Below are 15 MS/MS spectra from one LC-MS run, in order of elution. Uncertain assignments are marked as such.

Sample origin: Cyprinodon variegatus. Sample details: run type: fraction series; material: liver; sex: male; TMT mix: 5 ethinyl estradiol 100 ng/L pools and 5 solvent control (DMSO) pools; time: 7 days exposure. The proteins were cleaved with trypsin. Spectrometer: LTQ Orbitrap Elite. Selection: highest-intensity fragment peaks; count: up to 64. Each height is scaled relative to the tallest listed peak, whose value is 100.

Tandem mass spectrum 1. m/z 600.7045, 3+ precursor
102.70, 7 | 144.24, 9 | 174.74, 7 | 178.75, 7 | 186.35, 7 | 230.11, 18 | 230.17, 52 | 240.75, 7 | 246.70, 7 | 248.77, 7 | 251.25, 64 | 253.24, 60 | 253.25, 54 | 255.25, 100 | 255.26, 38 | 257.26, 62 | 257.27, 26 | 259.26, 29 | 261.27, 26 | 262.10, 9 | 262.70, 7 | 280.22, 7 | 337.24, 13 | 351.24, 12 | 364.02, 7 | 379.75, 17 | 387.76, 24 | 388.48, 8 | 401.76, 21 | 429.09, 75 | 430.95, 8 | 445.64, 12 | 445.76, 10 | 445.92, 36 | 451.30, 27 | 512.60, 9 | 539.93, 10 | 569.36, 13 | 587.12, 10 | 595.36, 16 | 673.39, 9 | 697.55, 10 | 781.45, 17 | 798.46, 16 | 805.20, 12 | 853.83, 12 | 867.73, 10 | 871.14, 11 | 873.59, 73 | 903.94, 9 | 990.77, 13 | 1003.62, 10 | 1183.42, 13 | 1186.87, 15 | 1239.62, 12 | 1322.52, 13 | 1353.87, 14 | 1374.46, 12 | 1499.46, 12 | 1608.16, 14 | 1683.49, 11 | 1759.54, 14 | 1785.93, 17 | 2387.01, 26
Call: [TMT6plex]-K[TMT6plex]NTVTPGGK[TMT6plex]PN
ID confidence: leaning
Marked peaks:
| m/z | ion |
|---|---|
| 230.11 | y2 |
| 798.46 | y6 |
| 351.24 | b2^2 |
| 401.76 | b3^2 |
| 451.30 | b4^2 |
| 569.36 | y3-H2O |
| 230.17 | cleaved tag |

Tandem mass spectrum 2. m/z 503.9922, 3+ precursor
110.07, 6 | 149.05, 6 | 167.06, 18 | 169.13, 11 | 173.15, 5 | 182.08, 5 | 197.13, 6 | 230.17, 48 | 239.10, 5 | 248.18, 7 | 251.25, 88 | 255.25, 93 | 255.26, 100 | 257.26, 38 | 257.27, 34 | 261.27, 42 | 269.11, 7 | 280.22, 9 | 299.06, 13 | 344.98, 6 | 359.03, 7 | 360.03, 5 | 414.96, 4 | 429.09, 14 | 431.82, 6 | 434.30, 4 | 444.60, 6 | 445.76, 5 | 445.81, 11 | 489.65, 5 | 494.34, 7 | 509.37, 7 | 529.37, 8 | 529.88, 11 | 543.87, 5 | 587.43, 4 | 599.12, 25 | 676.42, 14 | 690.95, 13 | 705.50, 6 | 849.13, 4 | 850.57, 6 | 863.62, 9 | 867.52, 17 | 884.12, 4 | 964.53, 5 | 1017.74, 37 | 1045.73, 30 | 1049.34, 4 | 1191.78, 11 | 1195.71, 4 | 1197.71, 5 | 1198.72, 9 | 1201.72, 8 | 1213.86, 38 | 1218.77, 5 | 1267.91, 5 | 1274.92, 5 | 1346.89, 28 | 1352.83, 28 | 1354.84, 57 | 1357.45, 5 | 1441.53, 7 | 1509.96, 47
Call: unassigned

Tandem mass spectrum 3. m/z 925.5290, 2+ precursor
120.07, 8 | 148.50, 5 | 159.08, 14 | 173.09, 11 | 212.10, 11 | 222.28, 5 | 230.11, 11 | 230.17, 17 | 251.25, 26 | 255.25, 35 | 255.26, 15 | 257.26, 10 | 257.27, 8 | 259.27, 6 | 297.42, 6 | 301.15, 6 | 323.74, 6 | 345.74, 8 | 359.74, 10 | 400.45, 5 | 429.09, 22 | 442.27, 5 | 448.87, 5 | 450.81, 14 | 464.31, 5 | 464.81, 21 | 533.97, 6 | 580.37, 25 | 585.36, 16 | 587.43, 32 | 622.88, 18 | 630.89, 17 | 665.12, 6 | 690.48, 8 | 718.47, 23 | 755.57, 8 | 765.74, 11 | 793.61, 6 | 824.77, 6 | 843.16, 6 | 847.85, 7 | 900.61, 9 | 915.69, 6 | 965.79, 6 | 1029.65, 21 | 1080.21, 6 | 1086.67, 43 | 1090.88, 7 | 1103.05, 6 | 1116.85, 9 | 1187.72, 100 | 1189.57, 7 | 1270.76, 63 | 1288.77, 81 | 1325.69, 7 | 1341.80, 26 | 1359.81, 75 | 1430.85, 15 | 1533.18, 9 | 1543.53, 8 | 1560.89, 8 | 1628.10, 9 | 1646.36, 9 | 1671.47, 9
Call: [TMT6plex]-K[TMT6plex]MPITGTTAATGAAT
ID confidence: confident
Precursor error: +2.7 ppm | Source protein: Eukaryotic translation initiation factor 3 subunit L (EIF3L, A0A3Q2C6V5) | Peptide ends: one end was not made by the enzyme
Marked peaks:
| m/z | ion |
|---|---|
| 120.07 | y1 |
| 587.43 | b1 |
| 718.47 | b2 |
| 1029.65 | b5 |
| 1086.67 | b6 |
| 1187.72 | b7 |
| 1288.77 | b8 |
| 1359.81 | b9 |
| 1430.85 | b10 |
| 173.09 | y2-H2O |
| 301.15 | y4-H2O |
| 585.36 | b7-H2O^2 |
| 1270.76 | b8-H2O |
| 1341.80 | b9-H2O |
| 690.48 | a2 |
| 159.08 | int(TG) |
| 212.10 | int(ATG-H2O) |
| 230.11 | int(ATG) |
| 230.17 | cleaved tag |

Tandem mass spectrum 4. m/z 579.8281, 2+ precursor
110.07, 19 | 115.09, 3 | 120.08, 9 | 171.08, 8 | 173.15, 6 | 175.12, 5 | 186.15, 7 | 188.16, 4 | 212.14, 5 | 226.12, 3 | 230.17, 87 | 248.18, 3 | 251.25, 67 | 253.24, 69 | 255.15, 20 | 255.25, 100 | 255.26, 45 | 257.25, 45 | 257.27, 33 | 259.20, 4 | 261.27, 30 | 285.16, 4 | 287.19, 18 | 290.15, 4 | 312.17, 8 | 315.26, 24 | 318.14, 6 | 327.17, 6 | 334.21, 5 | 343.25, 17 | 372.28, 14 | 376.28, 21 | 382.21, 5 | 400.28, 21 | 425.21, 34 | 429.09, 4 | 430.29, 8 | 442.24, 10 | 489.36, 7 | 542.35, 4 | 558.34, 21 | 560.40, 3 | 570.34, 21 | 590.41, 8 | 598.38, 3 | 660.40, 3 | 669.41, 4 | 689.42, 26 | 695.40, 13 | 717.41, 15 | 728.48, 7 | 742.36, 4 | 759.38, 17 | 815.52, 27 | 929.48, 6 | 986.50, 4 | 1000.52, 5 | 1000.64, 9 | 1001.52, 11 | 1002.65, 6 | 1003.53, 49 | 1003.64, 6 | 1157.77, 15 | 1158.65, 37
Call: [TMT6plex]-GIPGYP[Oxidation]GPR
ID confidence: tentative
Marked peaks:
| m/z | ion |
|---|---|
| 175.12 | y1 |
| 442.24 | y4 |
| 759.38 | y7 |
| 287.19 | b1 |
| 400.28 | b2 |
| 717.41 | b5 |
| 255.15 | y2-NH3 |
| 312.17 | y3-NH3 |
| 425.21 | y4-NH3 |
| 742.36 | y7-NH3 |
| 259.20 | a1 |
| 372.28 | a2 |
| 689.42 | a5 |
| 1158.65 | p |
| 230.17 | cleaved tag |

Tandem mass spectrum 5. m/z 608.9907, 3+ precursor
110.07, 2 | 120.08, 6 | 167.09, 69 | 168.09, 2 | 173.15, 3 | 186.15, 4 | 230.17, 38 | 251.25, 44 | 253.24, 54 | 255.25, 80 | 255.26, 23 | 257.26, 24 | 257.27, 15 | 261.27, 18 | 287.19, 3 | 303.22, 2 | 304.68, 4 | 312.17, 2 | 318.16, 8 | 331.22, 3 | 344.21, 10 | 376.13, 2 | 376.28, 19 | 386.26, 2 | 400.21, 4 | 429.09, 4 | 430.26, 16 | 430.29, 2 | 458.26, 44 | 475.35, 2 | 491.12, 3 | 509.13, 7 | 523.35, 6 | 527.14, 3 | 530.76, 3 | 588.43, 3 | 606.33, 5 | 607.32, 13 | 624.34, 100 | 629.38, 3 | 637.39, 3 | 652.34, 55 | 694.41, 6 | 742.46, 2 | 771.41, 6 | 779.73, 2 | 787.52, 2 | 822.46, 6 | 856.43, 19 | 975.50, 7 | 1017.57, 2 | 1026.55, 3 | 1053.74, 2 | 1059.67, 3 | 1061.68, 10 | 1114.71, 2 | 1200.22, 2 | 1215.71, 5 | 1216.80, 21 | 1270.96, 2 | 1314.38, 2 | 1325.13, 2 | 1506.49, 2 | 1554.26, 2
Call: [TMT6plex]-NNH[Carbamidomethyl]FGFGAGNFK[TMT6plex]
ID confidence: fairly confident
Precursor error: +1.6 ppm
Marked peaks:
| m/z | ion |
|---|---|
| 376.28 | y1 |
| 523.35 | y2 |
| 637.39 | y3 |
| 694.41 | y4 |
| 822.46 | y6 |
| 1026.55 | y8 |
| 344.21 | b1 |
| 458.26 | b2 |
| 652.34 | b3 |
| 400.21 | b4^2 |
| 856.43 | b5 |
| 530.76 | b7^2 |
| 318.16 | b3-NH3^2 |
| 430.26 | a2 |
| 624.34 | a3 |
| 110.07 | H immonium |
| 120.08 | F immonium |
| 230.17 | cleaved tag |

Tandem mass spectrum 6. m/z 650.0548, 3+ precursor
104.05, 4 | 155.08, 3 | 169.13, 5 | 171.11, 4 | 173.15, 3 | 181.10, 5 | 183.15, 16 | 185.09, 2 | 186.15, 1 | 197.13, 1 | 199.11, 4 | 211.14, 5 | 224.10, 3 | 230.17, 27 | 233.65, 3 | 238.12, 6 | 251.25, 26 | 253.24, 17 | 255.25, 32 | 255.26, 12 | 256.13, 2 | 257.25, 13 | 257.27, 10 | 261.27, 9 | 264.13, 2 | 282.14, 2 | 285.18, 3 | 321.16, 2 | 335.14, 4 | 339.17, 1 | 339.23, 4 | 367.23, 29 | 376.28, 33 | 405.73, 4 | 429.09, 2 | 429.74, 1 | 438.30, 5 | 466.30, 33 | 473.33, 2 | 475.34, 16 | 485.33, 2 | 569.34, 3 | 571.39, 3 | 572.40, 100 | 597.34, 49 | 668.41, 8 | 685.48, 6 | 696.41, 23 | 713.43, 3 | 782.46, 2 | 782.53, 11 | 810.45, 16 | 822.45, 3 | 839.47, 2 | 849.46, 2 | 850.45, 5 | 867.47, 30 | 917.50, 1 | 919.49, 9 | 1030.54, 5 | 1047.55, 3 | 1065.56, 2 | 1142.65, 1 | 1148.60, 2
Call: [TMT6plex]-HVMVNGPTTPIPVK[TMT6plex]
ID confidence: confident
Precursor error: +2.3 ppm | Peptide ends: one end was not made by the enzyme
Marked peaks:
| m/z | ion |
|---|---|
| 376.28 | y1 |
| 475.34 | y2 |
| 572.40 | y3 |
| 685.48 | y4 |
| 782.53 | y5 |
| 367.23 | b1 |
| 466.30 | b2 |
| 233.65 | b2^2 |
| 597.34 | b3 |
| 696.41 | b4 |
| 810.45 | b5 |
| 405.73 | b5^2 |
| 867.47 | b6 |
| 1065.56 | b8 |
| 782.46 | y13-H2O^2 |
| 849.46 | b6-H2O |
| 850.45 | b6-NH3 |
| 1148.60 | b9-H2O |
| 339.23 | a1 |
| 438.30 | a2 |
| 569.34 | a3 |
| 668.41 | a4 |
| 839.47 | a6 |
| 155.08 | int(GP) |
| 169.13 | int(PV-CO) |
| 171.11 | int(PT-CO) |
| 181.10 | int(PT-H2O) |
| 183.15 | int(PI-CO) |
| 197.13 | int(PV) |
| 199.11 | int(PT) |
| 211.14 | int(PI) |
| 238.12 | int(GPT-H2O) |
| 256.13 | int(GPT) |
| 104.05 | M immonium |
| 230.17 | cleaved tag |

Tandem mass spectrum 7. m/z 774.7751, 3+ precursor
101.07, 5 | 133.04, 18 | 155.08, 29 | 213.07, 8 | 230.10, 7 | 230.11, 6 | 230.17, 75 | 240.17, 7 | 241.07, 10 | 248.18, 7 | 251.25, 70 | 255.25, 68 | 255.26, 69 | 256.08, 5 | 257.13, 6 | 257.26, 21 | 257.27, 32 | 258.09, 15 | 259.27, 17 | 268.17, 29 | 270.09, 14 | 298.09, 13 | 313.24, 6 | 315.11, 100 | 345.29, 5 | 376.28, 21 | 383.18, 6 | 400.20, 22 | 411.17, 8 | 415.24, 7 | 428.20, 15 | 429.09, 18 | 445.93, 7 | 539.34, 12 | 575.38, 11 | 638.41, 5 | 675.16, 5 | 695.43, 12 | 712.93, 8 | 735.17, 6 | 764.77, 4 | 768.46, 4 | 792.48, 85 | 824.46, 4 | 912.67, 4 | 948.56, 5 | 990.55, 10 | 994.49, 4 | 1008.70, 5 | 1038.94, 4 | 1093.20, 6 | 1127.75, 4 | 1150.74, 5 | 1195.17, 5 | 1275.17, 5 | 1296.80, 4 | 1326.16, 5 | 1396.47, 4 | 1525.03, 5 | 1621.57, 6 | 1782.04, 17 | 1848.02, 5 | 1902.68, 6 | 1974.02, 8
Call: C[Carbamidomethyl]PGLITQQQFK[TMT6plex]PGVYK[TMT6plex]
ID confidence: confident
Precursor error: +2.7 ppm | Source protein: 5-hydroxyisourate hydrolase (A0A3Q2DFW8)
Marked peaks:
| m/z | ion |
|---|---|
| 376.28 | y1 |
| 539.34 | y2 |
| 638.41 | y3 |
| 695.43 | y4 |
| 792.48 | y5 |
| 575.38 | y6^2 |
| 1296.80 | y7 |
| 712.93 | y8^2 |
| 1782.04 | y11 |
| 258.09 | b2 |
| 315.11 | b3 |
| 428.20 | b4 |
| 133.04 | a1 |
| 230.10 | a2 |
| 400.20 | a4 |
| 268.17 | int(PGL) |
| 101.07 | Q immonium |
| 230.17 | cleaved tag |

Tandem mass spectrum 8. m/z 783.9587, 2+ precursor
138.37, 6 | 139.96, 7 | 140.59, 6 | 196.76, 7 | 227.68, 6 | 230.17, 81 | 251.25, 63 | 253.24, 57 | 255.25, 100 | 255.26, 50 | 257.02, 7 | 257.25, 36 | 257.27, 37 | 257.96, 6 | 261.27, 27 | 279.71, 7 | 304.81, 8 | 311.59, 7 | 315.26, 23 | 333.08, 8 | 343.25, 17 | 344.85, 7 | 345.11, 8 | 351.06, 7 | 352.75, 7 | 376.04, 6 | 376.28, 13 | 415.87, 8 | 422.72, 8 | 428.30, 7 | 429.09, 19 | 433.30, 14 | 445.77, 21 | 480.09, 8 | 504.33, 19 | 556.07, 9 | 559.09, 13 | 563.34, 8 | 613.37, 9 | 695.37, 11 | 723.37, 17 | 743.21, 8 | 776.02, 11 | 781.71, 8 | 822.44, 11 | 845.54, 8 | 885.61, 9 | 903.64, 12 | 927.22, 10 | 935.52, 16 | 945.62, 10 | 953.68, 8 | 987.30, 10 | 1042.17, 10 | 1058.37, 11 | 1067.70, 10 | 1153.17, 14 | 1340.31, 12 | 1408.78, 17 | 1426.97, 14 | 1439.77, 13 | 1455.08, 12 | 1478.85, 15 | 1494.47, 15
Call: [TMT6plex]-LYGC[Carbamidomethyl]VLQAGK[TMT6plex]
ID confidence: fairly confident
Precursor error: +1.5 ppm | Source protein: Nucleophosmin 1a (A0A3Q2GFJ3) | Peptide ends: one end was not made by the enzyme
Marked peaks:
| m/z | ion |
|---|---|
| 376.28 | y1 |
| 433.30 | y2 |
| 504.33 | y3 |
| 343.25 | b1 |
| 563.34 | b3 |
| 723.37 | b4 |
| 822.44 | b5 |
| 935.52 | b6 |
| 315.26 | a1 |
| 695.37 | a4 |
| 230.17 | cleaved tag |

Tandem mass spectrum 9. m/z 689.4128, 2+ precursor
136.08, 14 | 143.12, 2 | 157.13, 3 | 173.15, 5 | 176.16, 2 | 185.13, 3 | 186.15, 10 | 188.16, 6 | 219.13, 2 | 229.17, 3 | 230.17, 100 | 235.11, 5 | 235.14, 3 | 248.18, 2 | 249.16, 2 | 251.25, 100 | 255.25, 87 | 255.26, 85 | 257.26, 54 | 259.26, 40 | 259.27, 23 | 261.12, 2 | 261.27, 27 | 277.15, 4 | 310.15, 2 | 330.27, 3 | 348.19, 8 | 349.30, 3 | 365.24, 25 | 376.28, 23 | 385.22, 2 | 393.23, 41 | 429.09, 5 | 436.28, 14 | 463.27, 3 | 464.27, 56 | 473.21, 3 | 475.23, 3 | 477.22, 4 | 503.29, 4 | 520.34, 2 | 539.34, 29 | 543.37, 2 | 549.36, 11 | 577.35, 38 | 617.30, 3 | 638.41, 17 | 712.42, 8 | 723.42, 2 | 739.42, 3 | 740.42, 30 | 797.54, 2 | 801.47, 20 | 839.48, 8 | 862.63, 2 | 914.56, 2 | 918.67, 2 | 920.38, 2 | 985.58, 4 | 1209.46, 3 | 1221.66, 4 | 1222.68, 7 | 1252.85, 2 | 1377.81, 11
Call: [TMT6plex]-YAIYVYK[TMT6plex]
ID confidence: confident
Precursor error: +0.1 ppm | Peptide ends: one end was not made by the enzyme
Marked peaks:
| m/z | ion |
|---|---|
| 376.28 | y1 |
| 539.34 | y2 |
| 638.41 | y3 |
| 801.47 | y4 |
| 914.56 | y5 |
| 985.58 | y6 |
| 393.23 | b1 |
| 464.27 | b2 |
| 577.35 | b3 |
| 740.42 | b4 |
| 839.48 | b5 |
| 365.24 | a1 |
| 436.28 | a2 |
| 549.36 | a3 |
| 712.42 | a4 |
| 1377.81 | p |
| 348.19 | int(AIY) |
| 136.08 | Y immonium |
| 230.17 | cleaved tag |

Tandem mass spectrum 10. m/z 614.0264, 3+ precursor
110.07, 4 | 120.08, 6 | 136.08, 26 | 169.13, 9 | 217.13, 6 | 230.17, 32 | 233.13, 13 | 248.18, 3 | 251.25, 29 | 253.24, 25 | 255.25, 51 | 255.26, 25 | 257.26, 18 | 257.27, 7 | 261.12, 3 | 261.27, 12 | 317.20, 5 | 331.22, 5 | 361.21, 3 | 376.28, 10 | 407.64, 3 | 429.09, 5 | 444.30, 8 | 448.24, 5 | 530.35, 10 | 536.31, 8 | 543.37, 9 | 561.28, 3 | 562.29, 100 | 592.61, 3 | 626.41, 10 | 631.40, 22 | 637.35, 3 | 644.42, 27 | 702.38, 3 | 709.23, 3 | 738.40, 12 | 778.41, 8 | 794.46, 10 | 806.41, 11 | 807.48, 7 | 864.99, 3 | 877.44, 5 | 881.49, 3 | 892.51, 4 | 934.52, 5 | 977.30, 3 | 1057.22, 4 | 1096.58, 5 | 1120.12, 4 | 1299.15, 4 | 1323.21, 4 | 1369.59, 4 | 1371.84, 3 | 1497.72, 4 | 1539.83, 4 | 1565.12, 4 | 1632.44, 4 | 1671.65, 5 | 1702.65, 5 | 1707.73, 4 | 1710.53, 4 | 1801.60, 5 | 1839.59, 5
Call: [TMT6plex]-TLVTYVPVTTC[Carbamidomethyl]K[TMT6plex]
ID confidence: confident
Precursor error: -0.4 ppm | Source protein: Large ribosomal subunit protein eL31 (A0A3Q2E6W8) | Peptide ends: one end was not made by the enzyme
Marked peaks:
| m/z | ion |
|---|---|
| 376.28 | y1 |
| 536.31 | y2 |
| 637.35 | y3 |
| 738.40 | y4 |
| 934.52 | y6 |
| 331.22 | b1 |
| 444.30 | b2 |
| 543.37 | b3 |
| 644.42 | b4 |
| 807.48 | b5 |
| 626.41 | b4-H2O |
| 136.08 | Y immonium |
| 230.17 | cleaved tag |

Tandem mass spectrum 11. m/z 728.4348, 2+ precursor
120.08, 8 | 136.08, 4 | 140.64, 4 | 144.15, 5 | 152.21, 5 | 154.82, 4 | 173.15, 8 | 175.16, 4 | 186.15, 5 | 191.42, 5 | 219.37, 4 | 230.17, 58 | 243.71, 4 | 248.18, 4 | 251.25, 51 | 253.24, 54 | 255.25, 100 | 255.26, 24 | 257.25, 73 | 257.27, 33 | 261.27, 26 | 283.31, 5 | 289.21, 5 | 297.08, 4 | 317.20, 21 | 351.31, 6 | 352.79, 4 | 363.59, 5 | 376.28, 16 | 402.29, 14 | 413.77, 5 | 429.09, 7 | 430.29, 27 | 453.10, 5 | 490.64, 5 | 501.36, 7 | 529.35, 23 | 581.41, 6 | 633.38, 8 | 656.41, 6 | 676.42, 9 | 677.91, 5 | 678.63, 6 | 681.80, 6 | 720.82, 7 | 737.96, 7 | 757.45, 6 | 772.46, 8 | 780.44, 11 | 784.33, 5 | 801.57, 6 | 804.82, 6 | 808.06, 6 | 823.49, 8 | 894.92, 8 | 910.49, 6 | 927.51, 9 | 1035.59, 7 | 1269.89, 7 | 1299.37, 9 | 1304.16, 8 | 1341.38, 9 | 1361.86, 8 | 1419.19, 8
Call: [TMT6plex]-SIVFFQEK[TMT6plex]
ID confidence: confident
Precursor error: +0.8 ppm | Source protein: UDP-glucuronosyltransferase (A0A3Q2DZR8) | Peptide ends: one end was not made by the enzyme
Marked peaks:
| m/z | ion |
|---|---|
| 376.28 | y1 |
| 633.38 | y3 |
| 780.44 | y4 |
| 927.51 | y5 |
| 317.20 | b1 |
| 430.29 | b2 |
| 529.35 | b3 |
| 676.42 | b4 |
| 823.49 | b5 |
| 910.49 | y5-NH3 |
| 289.21 | a1 |
| 402.29 | a2 |
| 501.36 | a3 |
| 120.08 | F immonium |
| 230.17 | cleaved tag |

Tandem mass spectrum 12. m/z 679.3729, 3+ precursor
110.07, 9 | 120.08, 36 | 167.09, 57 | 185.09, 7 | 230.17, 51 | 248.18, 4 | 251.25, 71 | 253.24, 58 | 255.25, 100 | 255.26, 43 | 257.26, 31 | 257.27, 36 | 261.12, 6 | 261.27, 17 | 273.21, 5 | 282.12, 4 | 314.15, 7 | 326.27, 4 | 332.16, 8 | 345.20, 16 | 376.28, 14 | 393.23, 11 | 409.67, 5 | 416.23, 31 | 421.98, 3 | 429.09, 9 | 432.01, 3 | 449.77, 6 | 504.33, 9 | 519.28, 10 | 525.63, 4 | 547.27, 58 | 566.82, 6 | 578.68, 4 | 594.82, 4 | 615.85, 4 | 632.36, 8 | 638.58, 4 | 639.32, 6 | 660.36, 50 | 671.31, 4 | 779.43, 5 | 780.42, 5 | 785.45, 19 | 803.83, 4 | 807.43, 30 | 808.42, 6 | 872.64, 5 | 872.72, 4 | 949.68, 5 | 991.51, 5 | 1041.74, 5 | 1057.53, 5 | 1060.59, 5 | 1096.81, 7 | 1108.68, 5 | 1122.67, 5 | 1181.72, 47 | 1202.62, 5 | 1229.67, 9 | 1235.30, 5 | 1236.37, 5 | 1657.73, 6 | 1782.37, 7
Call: [TMT6plex]-DAMLFPSFIH[Carbamidomethyl]SQK[TMT6plex]
ID confidence: leaning
Marked peaks:
| m/z | ion |
|---|---|
| 376.28 | y1 |
| 504.33 | y2 |
| 785.45 | y4 |
| 393.23 | y4^2 |
| 449.77 | y5^2 |
| 566.82 | y7^2 |
| 1229.67 | y8 |
| 345.20 | b1 |
| 416.23 | b2 |
| 547.27 | b3 |
| 660.36 | b4 |
| 807.43 | b5 |
| 991.51 | b7 |
| 519.28 | a3 |
| 632.36 | a4 |
| 779.43 | a5 |
| 314.15 | int(FPS-H2O) |
| 332.16 | int(FPS) |
| 639.32 | int(PSFIH[Carbamidomethyl]) |
| 110.07 | H immonium |
| 120.08 | F immonium |
| 230.17 | cleaved tag |

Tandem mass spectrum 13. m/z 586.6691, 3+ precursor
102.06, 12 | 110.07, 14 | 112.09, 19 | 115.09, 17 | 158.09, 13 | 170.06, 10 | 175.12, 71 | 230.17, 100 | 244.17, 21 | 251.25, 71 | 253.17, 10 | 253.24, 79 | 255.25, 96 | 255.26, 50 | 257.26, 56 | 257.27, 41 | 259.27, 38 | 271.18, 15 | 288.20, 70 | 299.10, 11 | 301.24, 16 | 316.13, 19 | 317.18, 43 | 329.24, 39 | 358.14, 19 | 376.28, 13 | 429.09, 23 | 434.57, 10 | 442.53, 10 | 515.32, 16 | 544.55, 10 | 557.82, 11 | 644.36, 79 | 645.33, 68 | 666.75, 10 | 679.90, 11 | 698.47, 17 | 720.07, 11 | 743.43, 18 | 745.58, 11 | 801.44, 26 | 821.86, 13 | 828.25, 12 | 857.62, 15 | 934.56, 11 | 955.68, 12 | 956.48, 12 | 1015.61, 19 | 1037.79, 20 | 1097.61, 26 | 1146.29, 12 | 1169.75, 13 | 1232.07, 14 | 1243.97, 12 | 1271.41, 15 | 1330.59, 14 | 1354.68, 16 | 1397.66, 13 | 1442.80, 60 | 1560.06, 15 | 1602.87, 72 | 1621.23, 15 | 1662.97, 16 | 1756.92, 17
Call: [TMT6plex]-VWEVTLRPMEIR
ID confidence: confident
Precursor error: -0.4 ppm | Source protein: Alpha-mannosidase (A0A3Q2E2J6) | Peptide ends: one end was not made by the enzyme
Marked peaks:
| m/z | ion |
|---|---|
| 175.12 | y1 |
| 288.20 | y2 |
| 645.33 | y5 |
| 801.44 | y6 |
| 557.82 | y9^2 |
| 329.24 | b1 |
| 515.32 | b2 |
| 644.36 | b3 |
| 743.43 | b4 |
| 158.09 | y1-NH3 |
| 271.18 | y2-NH3 |
| 1097.61 | y9-NH3 |
| 301.24 | a1 |
| 358.14 | int(PME) |
| 102.06 | E immonium |
| 112.09 | R-NH3 immonium |
| 230.17 | cleaved tag |

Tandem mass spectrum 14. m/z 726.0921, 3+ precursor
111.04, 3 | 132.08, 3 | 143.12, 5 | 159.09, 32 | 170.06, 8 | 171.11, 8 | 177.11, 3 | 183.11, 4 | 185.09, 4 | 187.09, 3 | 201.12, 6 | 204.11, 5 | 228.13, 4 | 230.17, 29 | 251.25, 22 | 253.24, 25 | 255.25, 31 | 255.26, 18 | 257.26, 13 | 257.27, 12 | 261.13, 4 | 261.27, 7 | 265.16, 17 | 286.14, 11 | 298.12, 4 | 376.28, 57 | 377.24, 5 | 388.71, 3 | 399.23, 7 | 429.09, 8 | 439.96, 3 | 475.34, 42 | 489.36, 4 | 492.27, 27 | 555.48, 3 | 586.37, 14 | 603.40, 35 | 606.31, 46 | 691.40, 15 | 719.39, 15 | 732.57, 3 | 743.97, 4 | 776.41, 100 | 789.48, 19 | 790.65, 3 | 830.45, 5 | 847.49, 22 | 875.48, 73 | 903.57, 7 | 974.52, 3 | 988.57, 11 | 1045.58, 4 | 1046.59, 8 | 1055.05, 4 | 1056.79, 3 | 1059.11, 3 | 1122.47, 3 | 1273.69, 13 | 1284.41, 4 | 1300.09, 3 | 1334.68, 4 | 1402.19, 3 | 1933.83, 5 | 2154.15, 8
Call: [TMT6plex]-FDNIGVIGLDLWQVK[TMT6plex] picked at isotope +1
ID confidence: confident
Source protein: Calreticulin (A0A3Q2G0E5)
Marked peaks:
| m/z | ion |
|---|---|
| 376.28 | y1 |
| 475.34 | y2 |
| 603.40 | y3 |
| 789.48 | y4 |
| 377.24 | b1 |
| 492.27 | b2 |
| 606.31 | b3 |
| 719.39 | b4 |
| 776.41 | b5 |
| 875.48 | b6 |
| 988.57 | b7 |
| 1045.58 | b8 |
| 586.37 | y3-NH3 |
| 691.40 | a4 |
| 847.49 | a6 |
| 143.12 | int(IG-CO) |
| 171.11 | int(IG) |
| 228.13 | int(NI) |
| 286.14 | int(GLD) |
| 399.23 | int(IGLD) |
| 159.09 | W immonium |
| 230.17 | cleaved tag |
| 1046.59 | b8 iso1 |

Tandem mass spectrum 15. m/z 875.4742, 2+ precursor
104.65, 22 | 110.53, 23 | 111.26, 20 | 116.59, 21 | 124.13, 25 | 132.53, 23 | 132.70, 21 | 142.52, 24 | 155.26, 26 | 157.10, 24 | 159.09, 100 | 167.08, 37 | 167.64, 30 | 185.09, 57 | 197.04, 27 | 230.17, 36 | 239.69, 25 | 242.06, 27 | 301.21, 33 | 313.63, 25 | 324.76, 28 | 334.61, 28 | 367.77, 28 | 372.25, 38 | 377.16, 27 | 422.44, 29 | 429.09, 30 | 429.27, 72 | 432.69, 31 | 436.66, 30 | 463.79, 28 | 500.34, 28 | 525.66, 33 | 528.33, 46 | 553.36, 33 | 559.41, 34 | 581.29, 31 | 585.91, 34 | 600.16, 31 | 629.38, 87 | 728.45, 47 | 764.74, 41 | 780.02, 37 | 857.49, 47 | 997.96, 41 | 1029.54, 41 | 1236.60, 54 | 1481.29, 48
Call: [TMT6plex]-AAGVTVEPFWPSLF
ID confidence: confident
Precursor error: -0.1 ppm | Source protein: Large ribosomal subunit protein P1 (A0A3Q2DN09) | Peptide ends: one end was not made by the enzyme
Marked peaks:
| m/z | ion |
|---|---|
| 301.21 | b1 |
| 372.25 | b2 |
| 429.27 | b3 |
| 528.33 | b4 |
| 629.38 | b5 |
| 728.45 | b6 |
| 857.49 | b7 |
| 500.34 | a4 |
| 159.09 | W immonium |
| 230.17 | cleaved tag |